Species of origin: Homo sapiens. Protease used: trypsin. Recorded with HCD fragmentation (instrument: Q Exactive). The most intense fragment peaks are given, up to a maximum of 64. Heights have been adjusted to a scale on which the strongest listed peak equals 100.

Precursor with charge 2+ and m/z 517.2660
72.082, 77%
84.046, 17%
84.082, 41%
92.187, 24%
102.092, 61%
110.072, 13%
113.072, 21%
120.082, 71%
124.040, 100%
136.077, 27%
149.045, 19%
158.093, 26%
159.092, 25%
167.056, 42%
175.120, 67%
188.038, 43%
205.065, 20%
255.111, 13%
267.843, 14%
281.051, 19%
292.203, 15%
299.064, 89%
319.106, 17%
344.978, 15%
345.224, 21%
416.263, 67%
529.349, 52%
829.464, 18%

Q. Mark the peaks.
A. y1 at 175.120 | y3 at 345.224 | y4 at 416.263 | y5 at 529.349 | y7 at 829.464 | b2 at 205.065 | b3 at 319.106 | y1-NH3 at 158.093 | b3-CH4SO at 255.111 | W immonium at 159.092

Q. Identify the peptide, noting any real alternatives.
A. GM(ox)NWLAGLR
Reliability: very strong

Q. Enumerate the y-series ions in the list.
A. y1, y3, y4, y5 and y7.

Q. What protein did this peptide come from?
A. tRNA (34-2'-O)-methyltransferase regulator WDR6 (WDR6, Q9NNW5), residues 612 to 620.

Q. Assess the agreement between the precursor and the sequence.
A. The m/z calculates to 517.2660, so the error is 0.0 ppm.

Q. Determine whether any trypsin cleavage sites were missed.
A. No site was missed.